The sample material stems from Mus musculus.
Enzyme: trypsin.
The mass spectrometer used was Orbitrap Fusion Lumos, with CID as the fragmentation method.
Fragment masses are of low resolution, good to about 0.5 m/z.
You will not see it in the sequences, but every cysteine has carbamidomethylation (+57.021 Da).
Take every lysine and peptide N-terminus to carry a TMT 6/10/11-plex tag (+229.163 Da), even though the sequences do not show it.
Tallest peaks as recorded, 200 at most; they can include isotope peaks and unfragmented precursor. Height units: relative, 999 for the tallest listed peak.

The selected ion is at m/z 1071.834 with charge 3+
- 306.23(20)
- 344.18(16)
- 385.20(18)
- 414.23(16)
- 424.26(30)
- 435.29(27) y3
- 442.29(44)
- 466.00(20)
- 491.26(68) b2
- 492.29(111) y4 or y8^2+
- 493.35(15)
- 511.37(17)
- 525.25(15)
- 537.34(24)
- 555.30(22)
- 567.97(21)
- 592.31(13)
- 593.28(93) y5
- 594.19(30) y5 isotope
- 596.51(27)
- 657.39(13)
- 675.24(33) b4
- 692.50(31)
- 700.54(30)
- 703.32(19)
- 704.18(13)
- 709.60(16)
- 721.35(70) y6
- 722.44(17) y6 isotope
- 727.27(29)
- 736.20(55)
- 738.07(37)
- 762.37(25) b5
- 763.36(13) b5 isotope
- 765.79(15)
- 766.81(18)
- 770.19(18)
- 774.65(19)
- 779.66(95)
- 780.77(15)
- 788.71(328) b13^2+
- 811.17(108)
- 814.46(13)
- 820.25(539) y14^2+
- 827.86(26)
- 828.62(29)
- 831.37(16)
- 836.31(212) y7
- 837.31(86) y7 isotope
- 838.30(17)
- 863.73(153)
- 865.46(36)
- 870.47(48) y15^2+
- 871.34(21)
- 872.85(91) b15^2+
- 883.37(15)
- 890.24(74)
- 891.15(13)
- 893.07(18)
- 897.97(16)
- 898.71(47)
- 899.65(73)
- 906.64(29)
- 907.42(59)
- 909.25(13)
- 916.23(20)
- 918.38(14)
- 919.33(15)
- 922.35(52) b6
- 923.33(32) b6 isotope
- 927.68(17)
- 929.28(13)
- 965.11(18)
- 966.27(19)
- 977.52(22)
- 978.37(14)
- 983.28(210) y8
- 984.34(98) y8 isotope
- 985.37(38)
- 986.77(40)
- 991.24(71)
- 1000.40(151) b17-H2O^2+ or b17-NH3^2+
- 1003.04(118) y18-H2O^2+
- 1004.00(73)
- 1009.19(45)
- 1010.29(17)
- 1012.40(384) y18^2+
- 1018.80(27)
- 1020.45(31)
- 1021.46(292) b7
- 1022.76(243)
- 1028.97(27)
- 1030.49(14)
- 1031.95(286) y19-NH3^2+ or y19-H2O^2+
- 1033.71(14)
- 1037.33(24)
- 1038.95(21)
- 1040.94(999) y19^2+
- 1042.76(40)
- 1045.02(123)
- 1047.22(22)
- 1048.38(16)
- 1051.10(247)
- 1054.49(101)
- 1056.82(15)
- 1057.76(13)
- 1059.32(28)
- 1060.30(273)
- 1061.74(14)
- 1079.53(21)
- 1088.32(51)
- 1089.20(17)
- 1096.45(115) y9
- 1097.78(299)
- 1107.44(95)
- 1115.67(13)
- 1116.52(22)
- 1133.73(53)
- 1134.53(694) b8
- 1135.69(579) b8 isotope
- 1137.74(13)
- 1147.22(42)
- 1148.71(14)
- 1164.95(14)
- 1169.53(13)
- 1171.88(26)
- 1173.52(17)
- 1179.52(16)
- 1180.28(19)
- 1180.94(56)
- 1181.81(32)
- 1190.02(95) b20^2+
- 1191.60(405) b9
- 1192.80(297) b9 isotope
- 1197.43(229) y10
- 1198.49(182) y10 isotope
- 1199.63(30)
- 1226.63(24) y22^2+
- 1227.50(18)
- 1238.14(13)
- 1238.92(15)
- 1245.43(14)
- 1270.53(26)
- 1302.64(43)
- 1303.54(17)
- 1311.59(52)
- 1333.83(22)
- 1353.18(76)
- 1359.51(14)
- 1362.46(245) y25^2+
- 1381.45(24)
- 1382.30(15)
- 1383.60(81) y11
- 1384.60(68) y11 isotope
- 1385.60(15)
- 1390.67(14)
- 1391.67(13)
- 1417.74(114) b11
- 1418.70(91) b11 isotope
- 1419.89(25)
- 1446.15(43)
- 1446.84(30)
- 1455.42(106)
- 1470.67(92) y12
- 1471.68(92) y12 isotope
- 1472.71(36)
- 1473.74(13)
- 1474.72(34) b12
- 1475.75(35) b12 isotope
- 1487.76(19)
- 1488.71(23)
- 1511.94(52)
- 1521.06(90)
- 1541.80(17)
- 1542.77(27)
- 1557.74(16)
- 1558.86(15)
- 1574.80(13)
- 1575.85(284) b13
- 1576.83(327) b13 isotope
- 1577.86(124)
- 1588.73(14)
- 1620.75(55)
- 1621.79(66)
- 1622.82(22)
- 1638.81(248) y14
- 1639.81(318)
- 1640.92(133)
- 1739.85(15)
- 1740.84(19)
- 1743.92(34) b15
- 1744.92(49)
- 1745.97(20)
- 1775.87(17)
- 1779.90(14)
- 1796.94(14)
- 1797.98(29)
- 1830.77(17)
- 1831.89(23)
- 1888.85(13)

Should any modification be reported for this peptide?
Yes, it has oxidation on M20.

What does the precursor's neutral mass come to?
Mass (neutral) 3212.480 Da, computed as (m/z − 1.00728) × 3.

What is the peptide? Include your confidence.
* NFPSSCVLGPEGTPASWTLM[+15.9949]DQTGEMR (0.99)

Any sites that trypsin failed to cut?
No missed sites.

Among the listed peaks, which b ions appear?
b2, b4, b5, b6, b7, b8, b9, b11, b12, b13, b15 and b20.

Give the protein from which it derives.
Glycine N-acyltransferase (Glyat, Q91XE0), residues 203 to 229.